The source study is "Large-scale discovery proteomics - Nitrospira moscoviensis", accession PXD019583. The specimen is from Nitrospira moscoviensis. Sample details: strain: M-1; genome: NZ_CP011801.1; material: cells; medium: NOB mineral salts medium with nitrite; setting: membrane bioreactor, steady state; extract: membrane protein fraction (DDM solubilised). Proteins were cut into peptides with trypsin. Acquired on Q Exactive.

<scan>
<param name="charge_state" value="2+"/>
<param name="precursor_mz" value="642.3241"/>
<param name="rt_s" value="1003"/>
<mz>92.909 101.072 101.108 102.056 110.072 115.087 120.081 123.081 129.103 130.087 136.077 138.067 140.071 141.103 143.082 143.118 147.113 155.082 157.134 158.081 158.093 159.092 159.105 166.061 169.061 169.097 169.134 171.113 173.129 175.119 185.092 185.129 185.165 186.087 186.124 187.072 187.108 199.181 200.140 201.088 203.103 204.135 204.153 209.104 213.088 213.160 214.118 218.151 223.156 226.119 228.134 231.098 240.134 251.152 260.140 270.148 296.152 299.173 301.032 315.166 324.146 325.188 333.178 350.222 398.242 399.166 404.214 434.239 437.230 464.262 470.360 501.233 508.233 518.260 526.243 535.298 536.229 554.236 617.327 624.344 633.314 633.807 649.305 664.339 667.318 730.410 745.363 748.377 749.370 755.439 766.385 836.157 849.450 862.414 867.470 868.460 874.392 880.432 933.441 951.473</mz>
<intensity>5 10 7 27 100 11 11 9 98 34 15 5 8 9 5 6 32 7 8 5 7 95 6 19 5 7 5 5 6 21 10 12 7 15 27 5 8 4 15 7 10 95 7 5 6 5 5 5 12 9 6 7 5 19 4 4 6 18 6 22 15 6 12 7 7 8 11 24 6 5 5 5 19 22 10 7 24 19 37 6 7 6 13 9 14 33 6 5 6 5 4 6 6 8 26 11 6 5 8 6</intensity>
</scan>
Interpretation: ETWHLVNAEGK, 99%
Modifications: none | Elemental formula: C57H86N16O18 | Precursor mass error: +2.4 ppm | Explained intensity: 71% | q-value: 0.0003 | Protein match: Large ribosomal subunit protein uL13 (rplM, A0A0K2GC42) | Location: 13-23 | Organism: Nitrospira moscoviensis | Order taken from the database: E1-T2
Marked peaks: imm K (101.108) | a1 (102.056) | imm H (110.072) | y1-H2O (129.103) | y1-NH3 (130.087) | y1 (147.113) | int NA-CO (158.093) | imm W (159.092) | int EG-H2O (169.061) | int LV-CO (185.165) | int NA (186.087) | y2-H2O (186.124) | int EG (187.072) | y2-NH3 (187.108) | int AE (201.088) | a2 (203.103) | y2 (204.135) | b2-H2O (213.088) | int LV (213.160) | int VN (214.118) | int HL-CO (223.156) | b2 (231.098) | int HL (251.152) | int WH-CO (296.152) | y3-H2O (315.166) | int WH (324.146) | y3 (333.178) | int HLV (350.222) | int LVNA (398.242) | b3-H2O (399.166) | y4 (404.214) | y8++ (434.239) | int WHL (437.230) | int HLVN (464.262) | y5-NH3 (501.233) | y5 (518.260) | a4 (526.243) | b4-H2O (536.229) | b4 (554.236) | y6 (617.327) | precursor-H2O++ (633.314) | precursor-NH3++ (633.807) | b5-H2O (649.305) | b5 (667.318) | y7 (730.410) | b6-H2O (748.377) | b6 (766.385) | y8 (867.470) | b7 (880.432) | b8 (951.473)